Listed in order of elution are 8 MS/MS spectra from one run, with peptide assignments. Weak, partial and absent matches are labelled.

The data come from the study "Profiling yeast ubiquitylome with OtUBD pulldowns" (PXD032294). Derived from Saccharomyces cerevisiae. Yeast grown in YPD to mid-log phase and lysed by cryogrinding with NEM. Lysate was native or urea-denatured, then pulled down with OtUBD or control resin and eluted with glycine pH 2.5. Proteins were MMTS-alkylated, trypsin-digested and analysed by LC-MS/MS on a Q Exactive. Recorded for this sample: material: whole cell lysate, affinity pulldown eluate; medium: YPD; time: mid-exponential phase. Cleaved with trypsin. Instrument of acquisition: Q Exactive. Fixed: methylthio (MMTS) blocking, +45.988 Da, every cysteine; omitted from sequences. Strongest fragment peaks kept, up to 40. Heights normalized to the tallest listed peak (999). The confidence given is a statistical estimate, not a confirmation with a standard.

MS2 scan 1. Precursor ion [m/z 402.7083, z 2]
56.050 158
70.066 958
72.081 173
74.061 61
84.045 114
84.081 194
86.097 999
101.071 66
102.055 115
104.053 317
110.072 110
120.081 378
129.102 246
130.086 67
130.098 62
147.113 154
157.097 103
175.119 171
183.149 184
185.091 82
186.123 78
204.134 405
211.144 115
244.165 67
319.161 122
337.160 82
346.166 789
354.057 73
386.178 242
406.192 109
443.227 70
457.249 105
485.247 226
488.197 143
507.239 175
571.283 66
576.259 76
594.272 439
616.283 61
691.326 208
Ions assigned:
P immonium 70.066
T immonium 74.061
K-NH3 immonium 84.081
L/I immonium 86.097
y1-H2O 129.102
y1-NH3 130.086
y1 147.113
int PS-CO 157.097
a2 183.149
int PS 185.091
y2-H2O 186.123
y2 204.134
b2 211.144
y3 319.161
y7-H2O^2 337.160
y7^2 346.166
y4 406.192
int PSTSN(deam) 488.197
y5 507.239
y6-H2O 576.259
y6 594.272
y7 691.326
Assignment: LPSTSN(deam)GK - high, 99%

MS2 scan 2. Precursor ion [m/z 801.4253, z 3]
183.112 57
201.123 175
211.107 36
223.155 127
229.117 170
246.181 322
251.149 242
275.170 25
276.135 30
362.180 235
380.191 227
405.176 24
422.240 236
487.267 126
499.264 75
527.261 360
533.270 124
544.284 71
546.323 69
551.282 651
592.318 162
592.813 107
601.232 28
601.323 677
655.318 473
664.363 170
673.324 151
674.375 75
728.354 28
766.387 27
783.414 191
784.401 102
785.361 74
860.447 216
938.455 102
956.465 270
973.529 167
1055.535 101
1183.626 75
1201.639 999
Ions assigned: nothing assigned
Assignment: unknown

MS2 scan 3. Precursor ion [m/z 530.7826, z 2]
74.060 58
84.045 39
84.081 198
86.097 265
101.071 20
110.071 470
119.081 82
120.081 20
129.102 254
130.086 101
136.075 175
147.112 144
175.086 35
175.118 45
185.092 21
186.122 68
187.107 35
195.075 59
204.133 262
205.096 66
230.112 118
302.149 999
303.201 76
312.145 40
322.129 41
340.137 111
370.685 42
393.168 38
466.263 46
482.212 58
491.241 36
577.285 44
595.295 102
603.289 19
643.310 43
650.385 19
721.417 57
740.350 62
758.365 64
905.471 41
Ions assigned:
K-NH3 immonium 84.081
L/I immonium 86.097
H immonium 110.071
y1-H2O 129.102
y1-NH3 130.086
Y immonium 136.075
y1 147.112
y2-H2O 186.122
y2-NH3 187.107
y2 204.133
y3 303.201
a2 312.145
b2-H2O 322.129
b2 340.137
b3-H2O 393.168
y4 466.263
b4 482.212
b5-H2O 577.285
b5 595.295
y6 650.385
y7 721.417
b6-H2O 740.350
b6 758.365
Assignment: HW(ox)AAIYVGK - medium, 75%

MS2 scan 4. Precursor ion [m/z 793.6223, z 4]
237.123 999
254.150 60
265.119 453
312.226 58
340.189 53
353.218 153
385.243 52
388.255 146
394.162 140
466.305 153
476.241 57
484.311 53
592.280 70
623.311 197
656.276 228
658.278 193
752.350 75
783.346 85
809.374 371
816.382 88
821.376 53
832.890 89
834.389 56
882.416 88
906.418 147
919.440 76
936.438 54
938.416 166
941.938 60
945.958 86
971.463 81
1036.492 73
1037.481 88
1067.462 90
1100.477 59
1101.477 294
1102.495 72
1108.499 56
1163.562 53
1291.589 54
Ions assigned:
a2 237.123
b2 265.119
y3 388.255
b3 394.162
y6-H2O 816.382
y14^2 832.890
y6 834.389
y15^2 906.418
y16^2 941.938
y7 971.463
y8 1108.499
y22^2 1291.589
Assignment: TYEPVLNEDDLAFGGEANKHHW(ox)EDLQK - low, 40%

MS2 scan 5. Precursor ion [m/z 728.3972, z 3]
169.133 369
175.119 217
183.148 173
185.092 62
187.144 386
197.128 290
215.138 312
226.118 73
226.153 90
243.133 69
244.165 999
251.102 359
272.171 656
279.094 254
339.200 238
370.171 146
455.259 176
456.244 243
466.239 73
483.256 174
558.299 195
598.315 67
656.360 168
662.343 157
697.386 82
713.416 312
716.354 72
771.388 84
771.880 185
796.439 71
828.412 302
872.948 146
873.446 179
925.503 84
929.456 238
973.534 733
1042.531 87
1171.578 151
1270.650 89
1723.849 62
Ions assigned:
a2 187.144
b2-H2O 197.128
b2 215.138
y2-H2O 226.153
y2 244.165
y4 456.244
int PVTGDK 598.315
y6 656.360
b14-NH3^2 697.386
y7 771.388
y8 828.412
y9 929.456
y10 1042.531
y11 1171.578
y12 1270.650
Assignment: ITPVTGDKVVELTGDSLPDPK isolated at M+2 - high, 99%

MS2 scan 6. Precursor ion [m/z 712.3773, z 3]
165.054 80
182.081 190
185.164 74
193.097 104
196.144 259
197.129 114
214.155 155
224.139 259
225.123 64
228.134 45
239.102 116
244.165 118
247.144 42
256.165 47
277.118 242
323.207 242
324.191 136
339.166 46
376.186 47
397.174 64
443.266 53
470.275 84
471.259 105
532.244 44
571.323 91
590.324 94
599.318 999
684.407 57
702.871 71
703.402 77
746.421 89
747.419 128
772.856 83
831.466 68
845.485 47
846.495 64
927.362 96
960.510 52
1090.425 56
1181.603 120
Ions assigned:
y5 590.324
y6 703.402
y7 831.466
b8 960.510
Assignment: LKYPEELSNVEQINTSLR isolated at M+2 - low, 50%; else LKYPEELSN(deam)VEQINTSLR isolated at M+1 - very low, 10%

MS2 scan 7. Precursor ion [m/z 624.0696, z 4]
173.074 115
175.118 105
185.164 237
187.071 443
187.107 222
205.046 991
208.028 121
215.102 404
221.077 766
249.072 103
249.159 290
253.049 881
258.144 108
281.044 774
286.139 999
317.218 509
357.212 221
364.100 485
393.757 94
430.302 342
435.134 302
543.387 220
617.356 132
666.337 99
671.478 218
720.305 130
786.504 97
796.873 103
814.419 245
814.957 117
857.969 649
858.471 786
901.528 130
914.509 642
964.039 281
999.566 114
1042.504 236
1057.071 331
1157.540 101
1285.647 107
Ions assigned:
a2 253.049
b2 281.044
int VDA 286.139
y3 317.218
int DKL 357.212
int CVD 364.100
y7^2 393.757
y4 430.302
int CVDA 435.134
y5 543.387
y6 671.478
y7 786.504
y15^2 857.969
y15^2 iso1 858.471
y8 901.528
y16^2 914.509
y17^2 964.039
y18^2 999.566
y19^2 1057.071
Assignment: MCVDAVLSLDRNDLDDKLIGIK isolated at M+1 - high, 99%

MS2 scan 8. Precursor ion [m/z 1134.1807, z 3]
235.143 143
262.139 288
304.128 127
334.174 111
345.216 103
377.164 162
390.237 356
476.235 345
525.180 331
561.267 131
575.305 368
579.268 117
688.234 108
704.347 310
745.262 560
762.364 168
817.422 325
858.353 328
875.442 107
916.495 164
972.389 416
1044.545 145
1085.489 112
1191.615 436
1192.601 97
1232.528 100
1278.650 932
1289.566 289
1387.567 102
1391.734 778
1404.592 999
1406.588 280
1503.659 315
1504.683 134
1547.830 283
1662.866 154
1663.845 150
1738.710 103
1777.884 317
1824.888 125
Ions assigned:
y2 262.139
b3 334.174
y4 525.180
b6-H2O 561.267
b6 579.268
y5 688.234
y6 745.262
y7 858.353
y8 972.389
y9 1085.489
y10 1232.528
y11 1289.566
y12-NH3 1387.567
y12 1404.592
y13 1503.659
Assignment: SVFSSAGLDSAQQNLASSFVN(deam)GFLNLGYCNDK - fairly high, 90%